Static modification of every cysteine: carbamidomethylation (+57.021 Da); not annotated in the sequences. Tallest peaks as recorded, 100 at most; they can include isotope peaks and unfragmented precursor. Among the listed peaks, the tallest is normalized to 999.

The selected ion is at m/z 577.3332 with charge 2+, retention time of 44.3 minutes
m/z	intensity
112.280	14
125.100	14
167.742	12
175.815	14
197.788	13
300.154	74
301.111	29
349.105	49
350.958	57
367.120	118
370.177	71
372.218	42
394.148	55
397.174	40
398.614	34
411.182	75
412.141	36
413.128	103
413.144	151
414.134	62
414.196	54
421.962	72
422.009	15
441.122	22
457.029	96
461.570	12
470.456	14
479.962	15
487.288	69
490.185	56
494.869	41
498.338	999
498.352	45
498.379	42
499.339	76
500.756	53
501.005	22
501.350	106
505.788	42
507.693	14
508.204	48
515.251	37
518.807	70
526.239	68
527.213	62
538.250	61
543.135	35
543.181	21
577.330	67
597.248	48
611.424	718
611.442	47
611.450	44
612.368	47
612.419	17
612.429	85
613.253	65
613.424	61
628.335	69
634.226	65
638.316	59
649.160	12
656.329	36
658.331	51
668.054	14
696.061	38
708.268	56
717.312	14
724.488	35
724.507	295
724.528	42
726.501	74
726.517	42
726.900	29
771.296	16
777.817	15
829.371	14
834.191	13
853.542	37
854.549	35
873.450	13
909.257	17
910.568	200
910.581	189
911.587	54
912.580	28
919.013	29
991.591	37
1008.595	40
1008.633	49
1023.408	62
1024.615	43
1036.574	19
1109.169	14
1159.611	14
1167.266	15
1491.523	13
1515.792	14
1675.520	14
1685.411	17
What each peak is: 498.338 -> y4; 611.424 -> y5 +L; 724.507 -> y6 +L; 853.542 -> y7 +E; 910.568 -> y8 +G; 1024.615 -> y9 +N; 301.111 -> b3 +ENG; 656.329 -> b6 +ELL; 412.141 -> b4-18; 413.128 -> b4-17; 638.316 -> b6-18; 577.330 -> parent^2; 300.154 -> GEL internal; 414.196 -> NGEL internal; 414.134 -> b4-17 iso1; 499.339 -> y4 iso1; 854.549 -> y7 iso1
Putative peptide: ENGELLPILR (99%)
Modified residues: none | Monoisotopic mass: 1152.6503 Da | Precursor mass error: +1.4 ppm | Backbone bonds with an ion: 6 of 9 | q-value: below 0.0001 | Protein match: Glutaredoxin-3 (GLRX3, O76003) | Stretches of unproven order: P7-R10

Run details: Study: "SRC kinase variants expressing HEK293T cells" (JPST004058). The sample analysed here came from Homo sapiens. Enzyme: trypsin.